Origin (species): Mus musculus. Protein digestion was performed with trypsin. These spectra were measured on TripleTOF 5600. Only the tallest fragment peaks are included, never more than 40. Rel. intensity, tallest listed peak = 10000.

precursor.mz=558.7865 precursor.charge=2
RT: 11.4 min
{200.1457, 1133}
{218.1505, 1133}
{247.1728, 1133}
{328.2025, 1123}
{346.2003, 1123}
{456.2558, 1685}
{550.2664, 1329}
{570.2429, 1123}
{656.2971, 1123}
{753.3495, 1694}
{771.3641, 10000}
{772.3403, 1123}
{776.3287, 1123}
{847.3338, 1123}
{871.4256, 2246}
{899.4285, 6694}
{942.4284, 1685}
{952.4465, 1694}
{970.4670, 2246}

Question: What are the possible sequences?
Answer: IRADAEDQAK - confident

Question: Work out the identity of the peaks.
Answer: 218.1505 y2; 456.2558 b4; 550.2664 precursor-NH3++; 753.3495 b7-H2O; 771.3641 b7; 776.3287 y7; 871.4256 a8; 899.4285 b8; 952.4465 b9-H2O; 970.4670 b9

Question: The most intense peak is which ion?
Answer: The peak at m/z 771.3641 is assigned to b7, which represents the first 7 residues (IRADAED), charge 1+.

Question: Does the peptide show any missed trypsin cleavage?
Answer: 1 (after R2).

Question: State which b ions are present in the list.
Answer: b4, b7, b8 and b9.

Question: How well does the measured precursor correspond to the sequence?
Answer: Theory gives m/z 558.7858; the error is then +1.2 ppm.